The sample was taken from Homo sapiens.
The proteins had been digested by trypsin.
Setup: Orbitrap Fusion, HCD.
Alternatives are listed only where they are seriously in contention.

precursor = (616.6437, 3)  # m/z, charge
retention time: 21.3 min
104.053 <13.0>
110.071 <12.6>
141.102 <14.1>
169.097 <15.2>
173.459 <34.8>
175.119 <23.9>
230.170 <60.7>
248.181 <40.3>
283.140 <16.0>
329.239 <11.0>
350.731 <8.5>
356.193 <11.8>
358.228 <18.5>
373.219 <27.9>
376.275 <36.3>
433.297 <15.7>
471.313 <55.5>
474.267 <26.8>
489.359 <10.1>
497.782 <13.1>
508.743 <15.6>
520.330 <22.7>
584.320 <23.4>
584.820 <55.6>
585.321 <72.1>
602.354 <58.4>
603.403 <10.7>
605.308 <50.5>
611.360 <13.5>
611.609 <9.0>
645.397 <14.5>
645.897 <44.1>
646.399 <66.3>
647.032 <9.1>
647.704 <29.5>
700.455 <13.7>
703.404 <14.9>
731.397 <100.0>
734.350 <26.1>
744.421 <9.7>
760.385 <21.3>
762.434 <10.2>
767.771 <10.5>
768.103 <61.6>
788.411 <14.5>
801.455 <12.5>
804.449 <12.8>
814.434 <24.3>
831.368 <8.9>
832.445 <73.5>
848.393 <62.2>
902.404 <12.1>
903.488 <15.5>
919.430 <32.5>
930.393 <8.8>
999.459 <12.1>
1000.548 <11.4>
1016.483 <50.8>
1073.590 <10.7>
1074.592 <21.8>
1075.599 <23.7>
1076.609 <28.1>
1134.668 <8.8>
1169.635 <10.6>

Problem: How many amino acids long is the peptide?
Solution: A total of 14 residues.

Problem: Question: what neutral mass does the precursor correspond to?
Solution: The expression (m/z − 1.00728) × 3 evaluates to 1846.909 Da.

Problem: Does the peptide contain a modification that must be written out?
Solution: Yes (a TMT 6/10/11-plex tag on the N-terminus).

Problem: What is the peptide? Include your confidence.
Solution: [TMT6plex]-QLMETPANEMTPTR
Conf.: high, 99%
Other candidates: none close

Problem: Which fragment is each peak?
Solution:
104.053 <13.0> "imm. M"
110.071 <12.6> "?"
141.102 <14.1> "int. PA-CO"
169.097 <15.2> "int. PA"
173.459 <34.8> "?"
175.119 <23.9> "y1"
230.170 <60.7> "whole tag"
248.181 <40.3> "?"
283.140 <16.0> "int. PAN"
329.239 <11.0> "?"
350.731 <8.5> "?"
356.193 <11.8> "y3-NH3"
358.228 <18.5> "b1"
373.219 <27.9> "y3"
376.275 <36.3> "?"
433.297 <15.7> "?"
471.313 <55.5> "b2"
474.267 <26.8> "y4"
489.359 <10.1> "?"
497.782 <13.1> "?"
508.743 <15.6> "y9++"
520.330 <22.7> "?"
584.320 <23.4> "?"
584.820 <55.6> "?"
585.321 <72.1> "b3-NH3"
602.354 <58.4> "b3"
603.403 <10.7> "?"
605.308 <50.5> "y5"
611.360 <13.5> "?"
611.609 <9.0> "?"
645.397 <14.5> "?"
645.897 <44.1> "?"
646.399 <66.3> "?"
647.032 <9.1> "?"
647.704 <29.5> "?"
700.455 <13.7> "?"
703.404 <14.9> "a4"
731.397 <100.0> "b4"
734.350 <26.1> "y6"
744.421 <9.7> "?"
760.385 <21.3> "?"
762.434 <10.2> "?"
767.771 <10.5> "?"
768.103 <61.6> "?"
788.411 <14.5> "?"
801.455 <12.5> "?"
804.449 <12.8> "a5"
814.434 <24.3> "b5-H2O"
831.368 <8.9> "y7-NH3"
832.445 <73.5> "b5"
848.393 <62.2> "y7"
902.404 <12.1> "y8-NH3"
903.488 <15.5> "?"
919.430 <32.5> "y8"
930.393 <8.8> "?"
999.459 <12.1> "y9-NH3"
1000.548 <11.4> "?"
1016.483 <50.8> "y9"
1073.590 <10.7> "?"
1074.592 <21.8> "?"
1075.599 <23.7> "?"
1076.609 <28.1> "?"
1134.668 <8.8> "?"
1169.635 <10.6> "?"

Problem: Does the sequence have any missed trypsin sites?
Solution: No.

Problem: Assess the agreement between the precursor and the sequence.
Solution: The error is -1.5 ppm relative to the theoretical m/z of 616.6446.

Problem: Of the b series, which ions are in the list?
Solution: b1, b2, b3, b4 and b5.